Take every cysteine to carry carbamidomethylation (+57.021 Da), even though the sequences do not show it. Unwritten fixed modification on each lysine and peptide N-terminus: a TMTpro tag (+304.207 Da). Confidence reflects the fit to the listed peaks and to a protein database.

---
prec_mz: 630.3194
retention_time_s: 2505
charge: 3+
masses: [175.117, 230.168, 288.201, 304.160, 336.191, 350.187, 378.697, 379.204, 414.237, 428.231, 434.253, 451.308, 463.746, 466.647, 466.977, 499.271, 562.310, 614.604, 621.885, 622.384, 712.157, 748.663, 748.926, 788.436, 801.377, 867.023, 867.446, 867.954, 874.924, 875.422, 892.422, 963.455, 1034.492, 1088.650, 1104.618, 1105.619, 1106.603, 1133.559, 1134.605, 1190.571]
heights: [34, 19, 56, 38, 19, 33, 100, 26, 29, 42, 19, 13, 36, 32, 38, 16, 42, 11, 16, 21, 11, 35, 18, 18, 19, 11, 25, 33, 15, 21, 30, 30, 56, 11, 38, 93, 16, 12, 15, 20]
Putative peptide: EQHGVAASCLEDLR 99%
Modified residues: only the fixed ones | Chemical formula: C72[13C]7H130N22[15N]2O27S | Theoretical neutral mass: 1887.9434 Da | Error: -3.7 ppm | Explained intensity: 47% | Cleavages seen: 9 of 13 | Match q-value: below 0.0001 | Observed mass: 1887.936 Da | Stretches of unproven order: S8-D12
Annotation: 378.697 b4++ | 288.201 y2+ | 1034.492 y9+ | 428.231 b5++ | 562.310 b2+ | 463.746 b6++ | 175.117 y1+ | 350.187 b3++ | 892.422 y7+ | 963.455 y8+ | 1190.571 y11+ | 434.253 b1+ | 801.377 b12++ | 499.271 b7++ | 1133.559 y10+

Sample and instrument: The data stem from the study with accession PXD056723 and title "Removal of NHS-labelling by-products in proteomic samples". The study covers Homo sapiens and Bos taurus. The study develops a post-labelling treatment to reverse over-labelling of serine, threonine and tyrosine residues by NHS-ester isobaric (TMT) reagents, aiming to improve identification and quantitation. A BSA/casein digest was treated with methanol, ammonium hydroxide, hydroxylamine or methylamine, and TMTpro-labelled Expi293 human cell peptides were quenched with Tris, hydroxylamine or methylamine, then pooled and phospho-enriched to test compatibility with phosphopeptides. Sample conditions: strain: Expi293; material: cell line tryptic peptides; treatment: Tris quench. Digestion of the proteins employed trypsin. Mass spectrometer: Orbitrap Ascend. Fragmentation method: HCD.